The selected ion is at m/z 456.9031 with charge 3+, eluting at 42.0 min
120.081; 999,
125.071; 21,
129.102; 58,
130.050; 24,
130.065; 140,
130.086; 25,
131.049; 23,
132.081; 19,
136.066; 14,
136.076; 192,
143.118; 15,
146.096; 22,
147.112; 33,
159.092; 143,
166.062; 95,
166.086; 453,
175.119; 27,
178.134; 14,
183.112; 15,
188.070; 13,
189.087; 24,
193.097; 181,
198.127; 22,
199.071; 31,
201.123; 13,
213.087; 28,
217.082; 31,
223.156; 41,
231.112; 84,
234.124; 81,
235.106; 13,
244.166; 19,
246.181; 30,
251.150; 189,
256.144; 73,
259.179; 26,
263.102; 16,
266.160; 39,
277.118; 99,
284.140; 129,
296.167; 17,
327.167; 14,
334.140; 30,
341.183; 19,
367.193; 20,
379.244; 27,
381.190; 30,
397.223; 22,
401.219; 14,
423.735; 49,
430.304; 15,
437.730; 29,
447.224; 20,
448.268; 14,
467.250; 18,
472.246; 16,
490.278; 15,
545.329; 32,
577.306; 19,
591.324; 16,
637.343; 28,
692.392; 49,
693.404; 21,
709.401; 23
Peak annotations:
166.086	y1
251.150	b2
379.244	b3
591.324	b5
296.167	b5²⁺
437.730	b7²⁺
277.118	y2-H2O
223.156	a2
183.112	internal-LS-H2O
189.087	internal-SE-CO
199.071	internal-SE-H2O
201.123	internal-LS
213.087	internal-PD
217.082	internal-SE
256.144	internal-PW-CO
266.160	internal-HK
284.140	internal-PW
341.183	internal-KPD
397.223	internal-PWL
120.081	imm(F)
159.092	imm(W)
Top hit: IHKPDPWLSEF
Certainty: 98%
Modified residues: none; Elemental formula: C66H93N15O17; Monoisotopic mass: 1367.6874 Da; Taxon: Mus musculus; Stretches of unproven order: I1-H2, P4-D5, P6-W7, L8-E10

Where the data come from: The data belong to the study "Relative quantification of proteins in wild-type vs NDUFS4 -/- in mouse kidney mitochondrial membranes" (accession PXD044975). Sampled organism(s): Mus musculus. Sample conditions: material: kidney mitochondrial membranes; genotype: wild type; health: healthy; time: age 4-5 weeks. Digestion of the proteins employed trypsin. Tandem mass spectra were obtained on Q Exactive HF by means of HCD fragmentation.